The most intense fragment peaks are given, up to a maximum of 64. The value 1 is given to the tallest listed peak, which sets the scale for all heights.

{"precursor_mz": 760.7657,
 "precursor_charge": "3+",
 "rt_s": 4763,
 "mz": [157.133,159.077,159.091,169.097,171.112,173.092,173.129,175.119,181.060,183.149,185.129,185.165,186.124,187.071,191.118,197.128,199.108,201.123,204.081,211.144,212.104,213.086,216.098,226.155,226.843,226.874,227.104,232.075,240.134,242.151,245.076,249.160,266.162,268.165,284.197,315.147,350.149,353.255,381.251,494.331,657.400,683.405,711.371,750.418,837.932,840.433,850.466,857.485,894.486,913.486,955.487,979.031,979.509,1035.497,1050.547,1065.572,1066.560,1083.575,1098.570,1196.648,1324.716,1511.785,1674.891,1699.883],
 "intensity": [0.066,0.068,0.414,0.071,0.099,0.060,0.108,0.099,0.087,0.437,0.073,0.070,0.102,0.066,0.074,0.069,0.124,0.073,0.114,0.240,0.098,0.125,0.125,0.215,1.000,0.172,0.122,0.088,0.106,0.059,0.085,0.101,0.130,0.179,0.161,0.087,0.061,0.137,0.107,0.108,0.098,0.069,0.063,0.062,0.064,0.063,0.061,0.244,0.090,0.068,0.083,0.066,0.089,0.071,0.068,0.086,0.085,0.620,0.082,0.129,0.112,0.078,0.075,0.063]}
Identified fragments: {"y7+": 857.485, "y9+ +PE": 1083.575, "y10+ +L": 1196.648, "y11+ +Q": 1324.716, "y16++": 979.031, "b2+ +IP": 211.144, "b4+ +IG": 381.251, "b5+ +L": 494.331, "y9-H2O+": 1065.572, "y9-NH3+": 1066.560, "b15-H2O++": 894.486, "a2+": 183.149, "a4+": 353.255, "internal-PIG": 268.165, "internal-IGL": 284.197, "internal-PIGLLY": 657.400, "imm. W": 159.091}
Suggested sequence: IPIGLLYWQLPEPRESLQK [strong]
Theoretical neutral mass: 2279.2678 Da
Precursor mass error: +3.3 ppm
Share of listed intensity explained: 40%
Bonds covered: 8 of 18
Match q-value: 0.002
Observed mass: 2279.275 Da
Order not fixed by the main ion series: I1-P2, L6-W8, P11-E12, P13-K19

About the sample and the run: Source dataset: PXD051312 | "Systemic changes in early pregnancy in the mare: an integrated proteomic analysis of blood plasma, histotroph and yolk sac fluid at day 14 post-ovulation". The sample material stems from Equus caballus. Sample conditions: health: non-pregnant; time: day 14 post-ovulation. The digest was prepared with trypsin. Fragmented using HCD.